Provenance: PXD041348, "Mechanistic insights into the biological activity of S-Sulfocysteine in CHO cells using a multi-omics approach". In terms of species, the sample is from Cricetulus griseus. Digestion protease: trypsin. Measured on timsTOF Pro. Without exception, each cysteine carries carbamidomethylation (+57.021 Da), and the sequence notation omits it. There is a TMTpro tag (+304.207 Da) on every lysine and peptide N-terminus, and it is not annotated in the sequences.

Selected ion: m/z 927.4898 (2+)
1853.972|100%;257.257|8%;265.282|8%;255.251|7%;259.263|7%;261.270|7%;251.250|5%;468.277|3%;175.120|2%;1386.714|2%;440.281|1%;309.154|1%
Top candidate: YPGEQCVEVVTLR
Match probability: 60%
Peak labels:
m/z 175.120: y1
m/z 440.281: a1
m/z 468.277: b1
m/z 1386.714: y12
m/z 1853.972: parent